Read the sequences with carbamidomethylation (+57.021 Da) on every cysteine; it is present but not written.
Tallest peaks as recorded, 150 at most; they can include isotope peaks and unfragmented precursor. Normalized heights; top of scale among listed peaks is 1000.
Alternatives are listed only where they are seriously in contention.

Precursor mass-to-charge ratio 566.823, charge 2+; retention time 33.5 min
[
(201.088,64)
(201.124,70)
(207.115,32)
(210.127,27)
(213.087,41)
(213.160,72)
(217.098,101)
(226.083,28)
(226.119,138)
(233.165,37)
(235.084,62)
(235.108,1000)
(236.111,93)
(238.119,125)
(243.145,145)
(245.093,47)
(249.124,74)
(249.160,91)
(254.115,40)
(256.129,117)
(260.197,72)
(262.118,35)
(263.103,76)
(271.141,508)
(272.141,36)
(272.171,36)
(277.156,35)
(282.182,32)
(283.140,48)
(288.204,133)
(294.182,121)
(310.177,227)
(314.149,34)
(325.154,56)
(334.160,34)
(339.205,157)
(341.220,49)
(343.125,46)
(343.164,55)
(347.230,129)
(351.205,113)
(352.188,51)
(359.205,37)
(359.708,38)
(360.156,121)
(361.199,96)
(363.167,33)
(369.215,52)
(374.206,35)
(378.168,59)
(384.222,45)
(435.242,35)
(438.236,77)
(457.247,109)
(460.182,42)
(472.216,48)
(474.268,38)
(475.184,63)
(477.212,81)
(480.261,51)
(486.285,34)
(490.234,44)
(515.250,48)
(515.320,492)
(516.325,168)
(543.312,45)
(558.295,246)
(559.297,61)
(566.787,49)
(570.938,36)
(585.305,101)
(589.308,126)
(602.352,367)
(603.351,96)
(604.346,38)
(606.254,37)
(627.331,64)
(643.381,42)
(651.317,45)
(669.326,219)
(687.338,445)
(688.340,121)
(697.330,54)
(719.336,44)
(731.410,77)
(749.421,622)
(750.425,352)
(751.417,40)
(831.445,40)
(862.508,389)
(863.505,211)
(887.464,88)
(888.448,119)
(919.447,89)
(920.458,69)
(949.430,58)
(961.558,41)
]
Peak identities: 238.119 (internal-SPA-H2O) | 243.145 (a3) | 249.160 (y5-H2O++) | 254.115 (b3-NH3) | 256.129 (internal-SPA) | 260.197 (y2) | 271.141 (b3) | 272.141 (b3 iso1) | 343.164 (internal-SPAS) | 347.230 (y3) | 369.215 (internal-PASI) | 384.222 (b4) | 515.320 (y5) | 516.325 (y5 iso1) | 602.352 (y6) | 603.351 (y6 iso1) | 731.410 (y7-H2O) | 749.421 (y7) | 750.425 (y7 iso1) | 862.508 (y8) | 863.505 (y8 iso1)
Top hit: GNVIFSPASIK [very high, 99%]
PTMs: none
Cleavages seen: 6 of 10
Observed mass: 1131.631 Da

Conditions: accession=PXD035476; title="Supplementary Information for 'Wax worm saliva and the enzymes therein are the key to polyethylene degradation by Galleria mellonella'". Species: Galleria mellonella. Digestion of the proteins employed trypsin. The experiment used Q Exactive HF as its mass spectrometer.